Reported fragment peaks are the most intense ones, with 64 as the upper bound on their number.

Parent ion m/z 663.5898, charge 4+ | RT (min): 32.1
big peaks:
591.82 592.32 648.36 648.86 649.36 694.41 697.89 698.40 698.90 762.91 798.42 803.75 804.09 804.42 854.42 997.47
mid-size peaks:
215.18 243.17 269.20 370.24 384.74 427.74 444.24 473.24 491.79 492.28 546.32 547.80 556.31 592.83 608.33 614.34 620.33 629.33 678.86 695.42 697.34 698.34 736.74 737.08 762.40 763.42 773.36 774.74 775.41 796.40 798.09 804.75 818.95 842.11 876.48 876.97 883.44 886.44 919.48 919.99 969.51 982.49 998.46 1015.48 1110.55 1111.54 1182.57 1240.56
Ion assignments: 269.20: y2 +HL, 370.24: y3 +T, 694.41: y6 +PNL, 854.42: y7 +C(cam), 427.74: y7^2, 982.49: y8 +K, 491.79: y8^2, 1182.57: y10 +AE, 591.82: y10^2, 648.36: y11^2 +L, 697.89: y12^2 +V, 818.95: y14^2 +LE, 919.48: y17^2 +SGG, 969.51: y18^2 +V, 736.74: y20^3 +NR, 804.09: y22^3 +SD, 243.17: b2 +EL, 1015.48: b10, 629.33: b12^2 +LE, 678.86: b13^2 +V, 697.34: b6-H2O, 796.40: b7-H2O, 883.44: b8-H2O, 997.47: b10-H2O, 1110.55: b11-H2O, 620.33: b12-H2O^2, 215.18: a2, 695.42: y6 M+1
First choice: ELSDNRVSGGLEVLAEKC(cam)PNLTHL - firm, 99%
Modifications: carbamidomethylation on C18
Formula: C112H187N33O39S
Theoretical neutral mass: 2650.3385 Da
Mass error: -3.2 ppm
Explained intensity: 49%
Bonds covered: 13 of 23
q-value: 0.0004
Source protein: Acidic leucine-rich nuclear phosphoprotein 32 family member A (ANP32A, P39687)
Protein positions: 70-93
Organism: Homo sapiens
Neutral mass: 2650.330 Da

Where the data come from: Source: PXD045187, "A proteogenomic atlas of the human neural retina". The sample was taken from Homo sapiens. The sample: material: neural retina; clinical group: healthy (no visual impairment). Digestion was done with chymotrypsin. Instrument | timsTOF Pro 2. The fragment scans are low resolution (about ±0.5 m/z).